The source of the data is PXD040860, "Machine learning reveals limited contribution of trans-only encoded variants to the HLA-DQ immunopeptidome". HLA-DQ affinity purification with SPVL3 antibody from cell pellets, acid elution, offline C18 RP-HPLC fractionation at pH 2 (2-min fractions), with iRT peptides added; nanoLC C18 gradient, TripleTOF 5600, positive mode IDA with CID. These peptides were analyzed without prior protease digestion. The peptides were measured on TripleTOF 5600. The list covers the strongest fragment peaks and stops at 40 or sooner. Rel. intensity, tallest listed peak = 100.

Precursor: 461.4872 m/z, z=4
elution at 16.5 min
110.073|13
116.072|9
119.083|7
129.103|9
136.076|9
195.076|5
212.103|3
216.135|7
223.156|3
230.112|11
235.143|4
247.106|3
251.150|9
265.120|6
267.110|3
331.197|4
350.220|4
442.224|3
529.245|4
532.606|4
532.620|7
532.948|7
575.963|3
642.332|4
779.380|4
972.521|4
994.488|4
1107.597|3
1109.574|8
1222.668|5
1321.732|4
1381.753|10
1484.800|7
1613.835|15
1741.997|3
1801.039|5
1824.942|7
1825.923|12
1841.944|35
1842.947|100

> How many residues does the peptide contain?
The peptide is 15 residues long.

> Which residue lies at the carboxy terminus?
That is proline (P).

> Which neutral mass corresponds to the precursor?
The neutral mass is 1841.920 Da, from (m/z − 1.00728) × 4.

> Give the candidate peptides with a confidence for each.
- TQEYVLHVYEHLSKP: very high

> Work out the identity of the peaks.
110.073 → H immonium
116.072 → y1
136.076 → Y immonium
212.103 → b2-H2O
230.112 → b2
331.197 → y3
350.220 → internal-VLH
529.245 → internal-HVYE
972.521 → y8
1109.574 → y9
1222.668 → y10
1321.732 → y11
1484.800 → y12
1613.835 → y13
1842.947 → parent

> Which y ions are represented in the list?
y1, y3, y8, y9, y10, y11, y12 and y13.

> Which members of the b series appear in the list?
b2.

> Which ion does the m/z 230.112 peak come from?
The m/z 230.112 peak is b2, meaning the first 2 residues (TQ), charge 1+.

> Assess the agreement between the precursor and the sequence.
Calc. m/z 461.4901, error -6.2 ppm.